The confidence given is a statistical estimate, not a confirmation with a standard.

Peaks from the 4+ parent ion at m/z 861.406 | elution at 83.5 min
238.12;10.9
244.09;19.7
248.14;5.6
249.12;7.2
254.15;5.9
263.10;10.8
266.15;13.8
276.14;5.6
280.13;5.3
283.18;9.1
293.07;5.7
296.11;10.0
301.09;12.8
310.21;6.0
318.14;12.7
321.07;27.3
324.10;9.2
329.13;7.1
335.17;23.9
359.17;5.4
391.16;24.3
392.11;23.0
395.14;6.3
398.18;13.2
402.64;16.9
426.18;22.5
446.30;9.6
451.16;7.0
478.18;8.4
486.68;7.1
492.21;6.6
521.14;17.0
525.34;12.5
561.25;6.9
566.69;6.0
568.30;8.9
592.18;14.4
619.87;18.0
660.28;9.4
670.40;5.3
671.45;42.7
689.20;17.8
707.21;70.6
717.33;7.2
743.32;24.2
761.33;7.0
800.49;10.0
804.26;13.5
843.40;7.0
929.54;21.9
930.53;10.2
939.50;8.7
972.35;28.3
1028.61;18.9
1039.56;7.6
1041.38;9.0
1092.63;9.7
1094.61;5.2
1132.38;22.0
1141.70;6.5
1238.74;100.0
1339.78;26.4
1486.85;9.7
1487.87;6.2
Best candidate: C(+57.02)C(+57.02)AEADPPAC(+57.02)YATVFDQFTPLVEEPKSLVK
Conf.: confident, 99%
Lower-ranked matches: none found
Mods: carbamidomethylation on C1, carbamidomethylation on C2 and carbamidomethylation on C10 | Molecular formula: C152H232N36O49S3 | Backbone bonds with an ion: 16 of 29 | Source protein: Albumin (ALB, A0A3Q2I2E9) | Taxon: Equus caballus | Observed mass: 3441.595 Da | Stretches of unproven order: E4-A5, P8-A9, Y11-Q17, P25-K26, S27-K30
Peak labels: 244.09 [internal DQ], 249.12 [internal FT], 263.10 [internal FD], 266.15 [internal PPA], 276.14 [internal QF], 293.07 [a2], 296.11 [internal C(+57.02)Y-CO], 310.21 [internal PLV], 321.07 [b2], 324.10 [internal C(+57.02)Y], 329.13 [internal PAC(+57.02)], 391.16 [internal FDQ], 392.11 [b3], 395.14 [internal AC(+57.02)Y], 426.18 [internal PPAC(+57.02)], 446.30 [y4], 492.21 [internal DQFT], 525.34 [internal PKSLV], 568.30 [internal PLVEE], 592.18 [b5], 619.87 [y11++], 660.28 [internal PPAC(+57.02)YA], 670.40 [y12++], 671.45 [y6], 689.20 [b6-H2O], 707.21 [b6], 800.49 [y7], 804.26 [b7], 929.54 [y8], 972.35 [b9], 1028.61 [y9], 1132.38 [b10], 1141.70 [y10], 1238.74 [y11], 1339.78 [y12], 1486.85 [y13]

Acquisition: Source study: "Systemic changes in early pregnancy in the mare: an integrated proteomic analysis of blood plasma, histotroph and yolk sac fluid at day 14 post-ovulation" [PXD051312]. Material from Equus caballus was analysed. Recorded for this sample: health: non-pregnant; time: day 14 post-ovulation. Peptides were generated by digestion with trypsin. Frag. method: HCD.